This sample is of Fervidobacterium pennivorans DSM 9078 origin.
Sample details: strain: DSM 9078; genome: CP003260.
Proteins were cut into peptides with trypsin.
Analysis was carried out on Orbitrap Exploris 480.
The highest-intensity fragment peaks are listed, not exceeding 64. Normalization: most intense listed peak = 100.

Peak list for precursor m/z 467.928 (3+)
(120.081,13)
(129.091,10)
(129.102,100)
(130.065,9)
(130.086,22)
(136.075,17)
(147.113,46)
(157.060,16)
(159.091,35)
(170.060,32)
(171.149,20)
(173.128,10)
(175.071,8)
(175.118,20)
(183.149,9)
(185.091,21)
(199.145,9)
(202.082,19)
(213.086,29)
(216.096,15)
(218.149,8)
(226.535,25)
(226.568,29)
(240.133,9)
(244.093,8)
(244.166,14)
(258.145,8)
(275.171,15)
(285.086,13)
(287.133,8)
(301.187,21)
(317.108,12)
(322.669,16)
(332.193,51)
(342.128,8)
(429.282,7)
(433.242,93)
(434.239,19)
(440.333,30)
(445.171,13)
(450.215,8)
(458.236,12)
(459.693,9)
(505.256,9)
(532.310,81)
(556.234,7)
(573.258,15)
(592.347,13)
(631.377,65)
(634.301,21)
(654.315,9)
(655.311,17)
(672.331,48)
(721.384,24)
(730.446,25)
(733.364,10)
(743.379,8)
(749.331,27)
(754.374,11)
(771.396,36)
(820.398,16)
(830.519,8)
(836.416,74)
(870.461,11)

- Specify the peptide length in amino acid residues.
  The peptide is 14 residues long.

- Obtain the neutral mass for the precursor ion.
  Result 1400.762 Da; calc: (m/z − 1.00728) × 3.

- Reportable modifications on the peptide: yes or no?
  No modification to report.

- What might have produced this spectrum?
    SNDQKVVVVTGGAK (99%)

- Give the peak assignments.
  {"129.102": "y1-H2O", "130.086": "y1-NH3", "147.113": "y1", "171.149": "VV-CO internal", "199.145": "VV internal", "202.082": "b2", "216.096": "TGG internal", "218.149": "y2", "244.093": "DQ internal", "258.145": "y3-NH3", "275.171": "y3", "287.133": "b5²⁺", "317.108": "b3", "332.193": "y4", "433.242": "y5", "445.171": "b4", "532.310": "y6", "556.234": "b5-NH3", "573.258": "b5", "592.347": "y12-NH3²⁺", "631.377": "y7", "654.315": "b6-H2O", "655.311": "b6-NH3", "672.331": "b6", "730.446": "y8", "754.374": "b7-NH3", "771.396": "b7", "870.461": "b8"}

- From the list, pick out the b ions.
  b2, b3, b4, b5, b6, b7 and b8.

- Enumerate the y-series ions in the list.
  y1, y2, y3, y4, y5, y6, y7 and y8.